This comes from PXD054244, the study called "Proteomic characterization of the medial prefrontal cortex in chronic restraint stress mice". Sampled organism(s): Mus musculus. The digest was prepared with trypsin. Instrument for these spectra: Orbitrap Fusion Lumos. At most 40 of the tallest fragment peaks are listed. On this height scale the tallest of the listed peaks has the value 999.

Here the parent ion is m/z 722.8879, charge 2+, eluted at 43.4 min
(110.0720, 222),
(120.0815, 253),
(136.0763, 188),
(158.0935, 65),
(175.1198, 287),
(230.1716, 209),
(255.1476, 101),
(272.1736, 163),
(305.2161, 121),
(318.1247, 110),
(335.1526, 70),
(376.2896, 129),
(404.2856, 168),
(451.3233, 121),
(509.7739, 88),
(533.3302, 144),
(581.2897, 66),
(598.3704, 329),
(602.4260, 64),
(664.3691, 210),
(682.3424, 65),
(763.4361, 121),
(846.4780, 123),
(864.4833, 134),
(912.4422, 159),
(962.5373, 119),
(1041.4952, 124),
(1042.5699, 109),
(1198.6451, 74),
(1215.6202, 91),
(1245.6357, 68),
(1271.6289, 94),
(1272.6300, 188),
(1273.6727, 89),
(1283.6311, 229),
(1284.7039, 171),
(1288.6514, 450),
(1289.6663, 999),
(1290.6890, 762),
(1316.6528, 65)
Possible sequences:
1. [TMTpro]-VEMVTFVC[Carbamidomethyl]R (prob. 99%)
Formula: C57[13C]7H106N14[15N]2O17S2 | Calculated mass: 1443.7539 Da | Source protein: General receptor for phosphoinositides 1-associated scaffold protein (Tamalin, Q9JJA9) | Residues: 128-136 | Organism: Mus musculus | Observed mass: 1443.761 Da | Residues the ladder does not order: F6-V7
Matched peaks:
Imm-F	120.0815
y1-NH3	158.0935
y1	175.1198
whole tag	305.2161
y2-NH3	318.1247
y2	335.1526
a1	376.2896
b1	404.2856
b2	533.3302
y4	581.2897
b3	664.3691
y5	682.3424
b4	763.4361
b5-H2O	846.4780
b5	864.4833
y7	912.4422
y8	1041.4952